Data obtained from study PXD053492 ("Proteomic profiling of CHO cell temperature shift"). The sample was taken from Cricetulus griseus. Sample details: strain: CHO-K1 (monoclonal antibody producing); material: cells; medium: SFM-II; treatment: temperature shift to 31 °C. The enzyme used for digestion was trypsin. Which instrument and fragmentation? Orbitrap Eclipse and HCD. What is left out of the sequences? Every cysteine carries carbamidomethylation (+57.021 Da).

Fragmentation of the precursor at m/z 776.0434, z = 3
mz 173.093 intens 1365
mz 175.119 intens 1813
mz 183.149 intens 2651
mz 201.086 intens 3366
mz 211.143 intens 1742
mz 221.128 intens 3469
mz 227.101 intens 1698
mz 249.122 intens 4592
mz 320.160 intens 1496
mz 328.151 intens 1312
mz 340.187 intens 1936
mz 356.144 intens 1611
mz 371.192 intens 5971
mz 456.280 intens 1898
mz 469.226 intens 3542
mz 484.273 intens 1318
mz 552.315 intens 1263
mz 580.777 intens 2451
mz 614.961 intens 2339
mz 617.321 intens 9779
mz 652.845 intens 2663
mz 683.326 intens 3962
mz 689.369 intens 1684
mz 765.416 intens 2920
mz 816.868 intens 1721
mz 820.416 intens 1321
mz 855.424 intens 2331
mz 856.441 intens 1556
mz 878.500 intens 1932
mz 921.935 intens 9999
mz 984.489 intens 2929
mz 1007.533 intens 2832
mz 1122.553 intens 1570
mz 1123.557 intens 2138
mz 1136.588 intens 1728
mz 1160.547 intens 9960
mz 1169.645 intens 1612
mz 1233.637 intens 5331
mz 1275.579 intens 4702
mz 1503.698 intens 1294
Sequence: AELGIPLEEVDPNEMHYLTR
Match probability: 90%
Formula: C102H160N26O34S; Calculated monoisotopic mass: 2325.1311 Da; Matched intensity: 53%; Bonds covered: 11 of 19; Protein: Isopentenyl-diphosphate Delta-isomerase 1 (Idi1, G3GR90); Residues: 172-191; Neutral mass: 2325.108 Da; Stretches of unproven order: A1-E2, L3-G4, P6-L7, E9-V10, P12-E14, Y17-T19
What each peak is:
* 173.093 = a2
* 175.119 = y1
* 183.149 = internal IP-CO
* 201.086 = b2
* 211.143 = internal IP
* 340.187 = internal PLE
* 371.192 = b4
* 456.280 = a5
* 469.226 = internal PLEE
* 484.273 = b5
* 552.315 = y4
* 580.777 = y9(2+)
* 683.326 = internal PLEEVD
* 689.369 = y5
* 816.868 = y13(2+)
* 820.416 = y6
* 921.935 = y15(2+)
* 1160.547 = y9
* 1275.579 = y10
* 1503.698 = y12
Probably co-isolated: TFAPEEISAM(ox)VLTK [z=2] - b2 249.122, b3 320.160, y7 765.416, y8 878.500, y10 1136.588, y11 1233.637